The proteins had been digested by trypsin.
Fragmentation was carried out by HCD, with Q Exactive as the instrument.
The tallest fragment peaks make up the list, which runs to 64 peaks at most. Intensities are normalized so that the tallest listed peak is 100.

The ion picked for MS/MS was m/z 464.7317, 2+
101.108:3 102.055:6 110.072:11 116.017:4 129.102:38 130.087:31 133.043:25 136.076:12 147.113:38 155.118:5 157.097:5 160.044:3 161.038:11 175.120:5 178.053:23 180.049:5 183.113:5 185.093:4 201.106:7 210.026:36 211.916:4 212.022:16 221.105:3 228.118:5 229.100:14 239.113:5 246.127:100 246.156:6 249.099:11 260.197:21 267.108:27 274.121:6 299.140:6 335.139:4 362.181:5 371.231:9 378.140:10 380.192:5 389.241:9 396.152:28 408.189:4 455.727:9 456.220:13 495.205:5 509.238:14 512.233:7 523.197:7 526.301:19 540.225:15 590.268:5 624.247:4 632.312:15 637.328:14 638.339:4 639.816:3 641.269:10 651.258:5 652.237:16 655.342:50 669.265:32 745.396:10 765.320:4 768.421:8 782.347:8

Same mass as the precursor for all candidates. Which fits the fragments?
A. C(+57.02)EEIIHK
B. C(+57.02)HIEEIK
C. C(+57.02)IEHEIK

C, namely C(+57.02)IEHEIK. Matches among the b and y ions: 3 for A, 8 for B and 11 for C.

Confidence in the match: confident, 99%
Annotated peaks: 101.108 immonium K, 102.055 immonium E, 110.072 immonium H, 129.102 y1-H2O, 130.087 y1-NH3, 133.043 a1, 147.113 y1, 239.113 internal EH-CO, 246.127 a2, 249.099 internal EH-H2O, 260.197 y2, 267.108 internal EH, 274.121 b2, 335.139 b5(2+), 362.181 internal IEH-H2O, 371.231 y3-H2O, 378.140 internal EHE-H2O, 380.192 internal IEH, 389.241 y3, 396.152 internal EHE, 455.727 prec-H2O(2+), 456.220 prec-NH3(2+), 509.238 internal IEHE, 512.233 a4, 526.301 y4, 540.225 b4, 637.328 y5-H2O, 641.269 a5, 651.258 b5-H2O, 655.342 y5, 669.265 b5, 768.421 y6, 782.347 b6